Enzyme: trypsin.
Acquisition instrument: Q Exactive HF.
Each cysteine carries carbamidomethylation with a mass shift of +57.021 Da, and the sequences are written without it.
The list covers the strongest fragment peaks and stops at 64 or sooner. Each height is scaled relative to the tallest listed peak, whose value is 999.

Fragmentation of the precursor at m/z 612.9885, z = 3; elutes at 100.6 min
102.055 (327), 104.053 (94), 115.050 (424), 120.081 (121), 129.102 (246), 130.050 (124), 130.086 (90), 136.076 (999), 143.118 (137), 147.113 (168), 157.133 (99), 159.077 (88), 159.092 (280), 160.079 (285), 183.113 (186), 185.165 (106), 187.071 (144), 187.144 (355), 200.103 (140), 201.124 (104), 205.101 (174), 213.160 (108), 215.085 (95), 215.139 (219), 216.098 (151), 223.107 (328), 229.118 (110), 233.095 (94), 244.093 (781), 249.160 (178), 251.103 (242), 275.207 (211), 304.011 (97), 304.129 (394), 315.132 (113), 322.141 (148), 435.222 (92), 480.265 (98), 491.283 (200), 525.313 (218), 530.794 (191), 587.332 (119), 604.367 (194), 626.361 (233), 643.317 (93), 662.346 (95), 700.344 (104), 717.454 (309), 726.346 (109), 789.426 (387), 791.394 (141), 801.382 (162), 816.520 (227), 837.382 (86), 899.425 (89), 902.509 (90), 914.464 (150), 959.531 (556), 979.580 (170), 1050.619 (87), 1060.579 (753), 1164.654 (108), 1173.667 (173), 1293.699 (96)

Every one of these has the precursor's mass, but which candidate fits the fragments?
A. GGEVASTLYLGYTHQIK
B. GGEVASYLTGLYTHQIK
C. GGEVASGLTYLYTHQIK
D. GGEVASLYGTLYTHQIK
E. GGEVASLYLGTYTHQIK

GGEVASYLTGLYTHQIK, labeled B.

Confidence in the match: confident
Marked peaks: 147.113 [y1]; 525.313 [y4]; 626.361 [y5]; 789.426 [y6]; 902.509 [y7]; 959.531 [y8]; 480.265 [y8^2+]; 1060.579 [y9]; 530.794 [y9^2+]; 1173.667 [y10]; 587.332 [y10^2+]; 115.050 [b2]; 244.093 [b3]; 129.102 [y1-H2O]; 130.086 [y1-NH3]; 216.098 [a3]; 159.077 [int(AS)]; 187.071 [int(GE)]; 187.144 [int(LT-CO)]; 201.124 [int(EV-CO)]; 215.139 [int(LT)]; 223.107 [int(SY-CO)]; 229.118 [int(EV)]; 251.103 [int(SY)]; 304.129 [int(ASY-H2O)]; 322.141 [int(ASY)]; 435.222 [int(ASYL)]; 102.055 [immonium E]; 136.076 [immonium Y]
Likely co-fragmented peptide: MTAQLENAYVLLTDKK/3 at m/z 613.33, with 233.095 [b2]; 275.207 [y2]; 491.283 [y4]; 604.367 [y5]; 717.454 [y6]; 816.520 [y7]; 979.580 [y8]; 1050.619 [y9]; 1293.699 [y11]